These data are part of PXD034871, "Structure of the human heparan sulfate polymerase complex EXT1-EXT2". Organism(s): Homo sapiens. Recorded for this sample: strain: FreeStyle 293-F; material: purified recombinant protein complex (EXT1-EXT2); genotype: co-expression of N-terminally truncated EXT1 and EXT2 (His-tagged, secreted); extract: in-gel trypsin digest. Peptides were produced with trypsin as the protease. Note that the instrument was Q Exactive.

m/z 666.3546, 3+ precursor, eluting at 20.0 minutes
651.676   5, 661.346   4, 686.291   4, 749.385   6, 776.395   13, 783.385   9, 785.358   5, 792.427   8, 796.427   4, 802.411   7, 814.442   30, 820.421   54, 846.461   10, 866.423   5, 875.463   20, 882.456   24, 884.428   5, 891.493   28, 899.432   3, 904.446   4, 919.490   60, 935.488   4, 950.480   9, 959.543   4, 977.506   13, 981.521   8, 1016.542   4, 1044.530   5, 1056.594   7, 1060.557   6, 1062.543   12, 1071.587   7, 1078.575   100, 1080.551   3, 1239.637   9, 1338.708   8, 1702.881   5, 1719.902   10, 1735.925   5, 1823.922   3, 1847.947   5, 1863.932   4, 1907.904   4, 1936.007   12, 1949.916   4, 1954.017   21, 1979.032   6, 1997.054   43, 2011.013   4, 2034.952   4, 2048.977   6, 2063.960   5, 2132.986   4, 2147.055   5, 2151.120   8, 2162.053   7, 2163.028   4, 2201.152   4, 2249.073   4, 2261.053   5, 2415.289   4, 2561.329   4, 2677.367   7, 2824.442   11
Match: HRWPATAVPVVVIEGESK + a sodium ion in place of a proton (+21.982 Da) (site open) [40%]
Observed mass: 1996.042 Da
Assignments: [(749.385, "b6"), (783.385, "y7"), (792.427, "a7"), (802.411, "b7-H2O"), (820.421, "b7"), (882.456, "y8"), (891.493, "a8"), (919.490, "b8"), (981.521, "y9"), (1016.542, "b9"), (1060.557, "y10-H2O"), (1078.575, "y10"), (1997.054, "p")]